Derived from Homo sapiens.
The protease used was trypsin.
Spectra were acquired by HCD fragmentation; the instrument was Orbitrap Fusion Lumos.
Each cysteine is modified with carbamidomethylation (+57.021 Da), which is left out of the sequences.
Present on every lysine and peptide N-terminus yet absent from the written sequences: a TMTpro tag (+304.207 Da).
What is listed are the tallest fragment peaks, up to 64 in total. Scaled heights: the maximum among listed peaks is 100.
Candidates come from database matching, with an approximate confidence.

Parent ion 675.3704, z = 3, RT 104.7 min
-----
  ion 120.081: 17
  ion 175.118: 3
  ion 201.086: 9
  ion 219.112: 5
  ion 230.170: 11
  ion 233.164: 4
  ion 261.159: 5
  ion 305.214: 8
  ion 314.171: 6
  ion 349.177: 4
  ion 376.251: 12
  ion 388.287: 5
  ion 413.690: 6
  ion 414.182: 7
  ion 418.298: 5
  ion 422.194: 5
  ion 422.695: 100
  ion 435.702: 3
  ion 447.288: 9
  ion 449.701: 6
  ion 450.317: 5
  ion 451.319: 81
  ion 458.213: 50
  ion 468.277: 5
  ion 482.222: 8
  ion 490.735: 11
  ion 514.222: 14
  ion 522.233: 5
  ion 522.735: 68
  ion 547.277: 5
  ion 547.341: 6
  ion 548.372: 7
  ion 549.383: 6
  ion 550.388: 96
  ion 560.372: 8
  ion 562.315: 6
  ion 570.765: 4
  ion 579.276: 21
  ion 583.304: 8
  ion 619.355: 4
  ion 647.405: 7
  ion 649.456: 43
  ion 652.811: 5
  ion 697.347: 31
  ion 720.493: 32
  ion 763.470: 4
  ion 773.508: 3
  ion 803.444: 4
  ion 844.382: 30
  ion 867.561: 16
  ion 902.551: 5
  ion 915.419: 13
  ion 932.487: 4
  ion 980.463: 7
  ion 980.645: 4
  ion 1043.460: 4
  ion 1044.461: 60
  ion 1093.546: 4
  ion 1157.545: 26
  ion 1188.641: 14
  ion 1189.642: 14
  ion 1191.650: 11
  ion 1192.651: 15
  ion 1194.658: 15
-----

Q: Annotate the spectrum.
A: immonium F = 120.081; internal-AE = 201.086; internal-FA = 219.112; internal-LF-28 = 233.164; internal-LF = 261.159; intact tag = 305.214; internal-AEL = 314.171; y1 = 451.319; b1 = 468.277; y2 = 550.388; b2 = 583.304; y3 = 649.456; b3 = 697.347; y4 = 720.493; b4 = 844.382; y5 = 867.561; b5 = 915.419; b6-64 = 980.463; y6 = 980.645; b6 = 1044.461; b7-64 = 1093.546; b7 = 1157.545

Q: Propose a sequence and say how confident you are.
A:
1) YDNM[Oxidation]AELFAVVK	near certain